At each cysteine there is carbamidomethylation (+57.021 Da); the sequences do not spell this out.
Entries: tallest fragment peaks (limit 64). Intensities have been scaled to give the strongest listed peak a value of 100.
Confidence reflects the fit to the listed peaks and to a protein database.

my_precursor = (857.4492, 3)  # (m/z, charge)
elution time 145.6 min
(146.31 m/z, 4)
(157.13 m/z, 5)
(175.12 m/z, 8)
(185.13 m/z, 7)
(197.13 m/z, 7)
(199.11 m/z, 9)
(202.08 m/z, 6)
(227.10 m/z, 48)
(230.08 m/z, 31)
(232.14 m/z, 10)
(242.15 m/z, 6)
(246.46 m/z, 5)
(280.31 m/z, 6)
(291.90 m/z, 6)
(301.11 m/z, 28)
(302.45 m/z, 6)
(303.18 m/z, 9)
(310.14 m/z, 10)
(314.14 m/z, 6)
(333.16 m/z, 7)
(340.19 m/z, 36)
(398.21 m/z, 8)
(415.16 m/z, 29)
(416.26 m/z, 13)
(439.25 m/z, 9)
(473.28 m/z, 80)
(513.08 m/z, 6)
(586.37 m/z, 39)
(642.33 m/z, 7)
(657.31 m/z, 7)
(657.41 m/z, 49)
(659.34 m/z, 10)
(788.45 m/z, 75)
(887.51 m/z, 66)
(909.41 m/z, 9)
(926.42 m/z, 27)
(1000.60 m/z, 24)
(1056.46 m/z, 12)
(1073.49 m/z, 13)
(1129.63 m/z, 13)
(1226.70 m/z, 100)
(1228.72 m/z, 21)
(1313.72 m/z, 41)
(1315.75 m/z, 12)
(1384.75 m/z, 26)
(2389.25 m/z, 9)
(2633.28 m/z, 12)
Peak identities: y1 +R at 175.12 | y2 +G at 232.14 | y3 +A at 303.18 | y4 +L at 416.26 | y5 +G at 473.28 | y6 +L at 586.37 | y7 +A at 657.41 | y8 +M at 788.45 | y9 +V at 887.51 | y10 +I at 1000.60 | y11 +E at 1129.63 | y12 +P at 1226.70 | y13 +S at 1313.72 | y14 +A at 1384.75 | b2 +ND at 230.08 | b3 +A at 301.11 | b4 +N at 415.16 | b9 at 926.42 | b10 +F at 1073.49 | b9-17 at 909.41 | b10-17 at 1056.46 | a2 at 202.08 | int. LA-28 at 157.13 | int. LA at 185.13 | int. PE-28 at 199.11 | int. PE at 227.10 | int. ALG at 242.15 | int. SPE at 314.14 | int. PEI at 340.19 | int. PEIV at 439.25 | int. PETLAF at 659.34
Proposed peptide: NDANPETLAFIASPEIVMALGLAGR, near certain, 99%
PTMs: none
Precursor mass error: +1.8 ppm
Matched intensity: 86%
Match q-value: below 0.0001
Measured neutral mass: 2569.326 Da
Order taken from the database: N1-D2, P5-A9

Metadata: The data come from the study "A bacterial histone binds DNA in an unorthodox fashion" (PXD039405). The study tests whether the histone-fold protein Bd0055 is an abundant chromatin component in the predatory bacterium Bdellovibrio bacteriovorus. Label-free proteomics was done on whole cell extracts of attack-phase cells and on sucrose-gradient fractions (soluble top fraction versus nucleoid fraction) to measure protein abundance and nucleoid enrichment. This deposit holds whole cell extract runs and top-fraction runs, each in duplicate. The sample: organism: Bdellovibrio bacteriovorus; material: cells; extract: whole cell extract; method: Q Exactive, HCD, 120 min gradient. Digested with trypsin. Fragmentation used: HCD.